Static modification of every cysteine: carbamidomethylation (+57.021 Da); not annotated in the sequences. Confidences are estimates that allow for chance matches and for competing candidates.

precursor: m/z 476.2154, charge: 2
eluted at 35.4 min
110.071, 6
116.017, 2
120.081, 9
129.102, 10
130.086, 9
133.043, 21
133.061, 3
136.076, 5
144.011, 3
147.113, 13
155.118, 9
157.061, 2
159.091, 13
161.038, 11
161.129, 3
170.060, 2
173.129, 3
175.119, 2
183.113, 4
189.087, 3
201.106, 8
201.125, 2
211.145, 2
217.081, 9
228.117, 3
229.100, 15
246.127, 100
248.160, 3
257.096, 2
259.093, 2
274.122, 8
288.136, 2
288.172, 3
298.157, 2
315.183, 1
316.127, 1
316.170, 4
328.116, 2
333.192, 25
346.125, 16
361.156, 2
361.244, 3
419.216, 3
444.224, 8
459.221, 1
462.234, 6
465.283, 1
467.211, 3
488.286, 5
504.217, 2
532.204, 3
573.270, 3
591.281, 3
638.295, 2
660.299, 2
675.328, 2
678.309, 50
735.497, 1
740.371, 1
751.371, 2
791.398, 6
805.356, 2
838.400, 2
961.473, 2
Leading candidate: CISEEWK (confidence 99%)
Mods: only the fixed ones
Chemical formula: C41H62N10O14S
Bond coverage: 6 of 6
Protein's organism: Homo sapiens
Observed mass: 950.416 Da
Stretches of unproven order: none
Marked peaks:
129.102,y1-H2O+
130.086,y1-NH3+
133.043,a1+
147.113,y1+
159.091,immonium W
173.129,int(IS-CO)
183.113,int(IS-H2O)
189.087,int(SE-CO)
201.125,int(IS)
217.081,int(SE)
246.127,a2+
259.093,int(EE)
274.122,b2+
288.136,int(EW-CO)
315.183,y2-H2O+
316.127,int(EW)
316.170,y2-NH3+
328.116,int(SEE-H2O)
333.192,y2+
346.125,int(SEE)
361.156,b3+
444.224,y3-H2O+
462.234,y3+
467.211,prec-H2O++
532.204,int(SEEW)
573.270,y4-H2O+
591.281,y4+
660.299,y5-H2O+
678.309,y5+
791.398,y6+

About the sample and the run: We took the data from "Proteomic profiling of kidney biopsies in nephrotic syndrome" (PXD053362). The sample material stems from Homo sapiens. Recorded for this sample: material: laser-microdissected kidney biopsy tissue (FFPE); clinical group: idiopathic nephrotic syndrome. Proteins were proteolysed with trypsin. Tandem mass spectra were obtained on Orbitrap Exploris 480 by means of HCD fragmentation.